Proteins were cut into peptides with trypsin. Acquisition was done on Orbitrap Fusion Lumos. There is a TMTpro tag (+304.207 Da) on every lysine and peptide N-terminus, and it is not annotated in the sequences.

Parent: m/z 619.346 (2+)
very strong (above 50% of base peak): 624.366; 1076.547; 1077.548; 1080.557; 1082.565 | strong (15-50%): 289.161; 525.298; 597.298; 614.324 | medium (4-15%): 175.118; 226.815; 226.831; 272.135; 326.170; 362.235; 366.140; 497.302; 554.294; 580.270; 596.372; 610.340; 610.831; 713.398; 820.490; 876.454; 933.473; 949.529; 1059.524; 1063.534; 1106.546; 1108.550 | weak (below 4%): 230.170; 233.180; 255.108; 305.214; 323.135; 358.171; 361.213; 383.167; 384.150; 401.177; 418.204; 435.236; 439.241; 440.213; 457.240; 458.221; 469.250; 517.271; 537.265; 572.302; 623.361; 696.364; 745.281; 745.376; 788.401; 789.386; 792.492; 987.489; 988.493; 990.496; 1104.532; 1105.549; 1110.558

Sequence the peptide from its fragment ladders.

For the precursor at m/z 619.346 in charge state 2+, the neutral mass is 1236.677 Da.

In the y series, reading runs from the C-terminus and begins at water plus a proton (19.018):
y1 175.118: +156.100 = R
y2 289.161: +114.043 = N
y3 418.204: +129.043 = E
y4 517.271: +99.067 = V
y5 614.324: +97.053 = P
y6 713.398: +99.074 = V
y7 876.454: +163.056 = Y
From the final y ion to the whole peptide (MH+): 361.23 = G with the terminal +304.21

Start at 1.007 (a proton) and follow the b series from the N-terminus:
b1 362.235: +361.228 = G with the terminal +304.21
b2 525.298: +163.063 = Y
b3 624.366: +99.068 = V
b5 820.490: +196.124 = maybe P + V; order not shown
b6 949.529: +129.039 = E
Interval from the last b ion to the full peptide (MH+ less H2O): 270.15 = maybe N + R; order not shown

GYVPVENR, calculated mass 1236.679 Da, is the peptide that was matched.

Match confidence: confident, 99%
Matched peaks: y1+ 175.118 | y2-NH3+ 272.135 | y2+ 289.161 | tag ion 305.214 | internal PVE 326.170 | b1+ 362.235 | y3-NH3+ 401.177 | y3+ 418.204 | internal PVEN 440.213 | a2+ 497.302 | y4+ 517.271 | b2+ 525.298 | a3+ 596.372 | y5-NH3+ 597.298 | p-H2O++ 610.340 | p-NH3++ 610.831 | y5+ 614.324 | b3+ 624.366 | y6-NH3+ 696.364 | y6+ 713.398 | a5+ 792.492 | b5+ 820.490 | y7+ 876.454 | b6+ 949.529